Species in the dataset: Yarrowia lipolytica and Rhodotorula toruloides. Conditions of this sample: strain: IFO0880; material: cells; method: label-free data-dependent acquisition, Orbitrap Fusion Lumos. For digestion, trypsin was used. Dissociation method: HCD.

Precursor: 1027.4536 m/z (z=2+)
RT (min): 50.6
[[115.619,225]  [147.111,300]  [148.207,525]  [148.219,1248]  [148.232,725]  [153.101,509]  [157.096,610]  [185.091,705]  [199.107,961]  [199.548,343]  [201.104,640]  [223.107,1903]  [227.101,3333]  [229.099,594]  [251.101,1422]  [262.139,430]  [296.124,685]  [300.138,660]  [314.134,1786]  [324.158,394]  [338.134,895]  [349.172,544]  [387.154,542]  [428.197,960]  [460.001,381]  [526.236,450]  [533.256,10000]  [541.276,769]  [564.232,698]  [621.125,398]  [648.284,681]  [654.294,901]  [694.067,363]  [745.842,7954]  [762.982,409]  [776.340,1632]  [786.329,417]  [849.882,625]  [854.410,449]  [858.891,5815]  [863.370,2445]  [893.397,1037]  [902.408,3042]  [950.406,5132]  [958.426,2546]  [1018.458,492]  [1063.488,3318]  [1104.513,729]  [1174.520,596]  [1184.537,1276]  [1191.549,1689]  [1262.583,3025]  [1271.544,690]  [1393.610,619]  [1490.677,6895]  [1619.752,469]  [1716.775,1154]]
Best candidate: SYSPEPMAQLSSGADPSSDK (0.99)
Mods: none; Chemical formula: C85H132N22O35S; Mass error: -1.0 ppm; Explained intensity: 81%
Explained peaks:
147.111 y1
157.096 SP-28 internal
185.091 SP internal
199.107 PE-28 internal
201.104 PM-28 internal
223.107 a2
227.101 PE internal
229.099 PM internal
251.101 b2
262.139 y2
296.124 SPE-18 internal
300.138 PMA internal
314.134 SPE internal
324.158 PEP internal
338.134 b3
349.172 y3
387.154 DPSS internal
428.197 PMAQ internal
526.236 PEPMA internal
533.256 y5
541.276 PMAQL internal
564.232 b5
648.284 y6
654.294 PEPMAQ internal
745.842 y15(2+)
776.340 y8
849.882 y17-18(2+)
858.891 y17(2+)
893.397 y18-18(2+)
902.408 y18(2+)
950.406 y10
1018.458 parent-18(2+)
1063.488 y11
1104.513 b10
1262.583 y13
1490.677 y15
1716.775 y17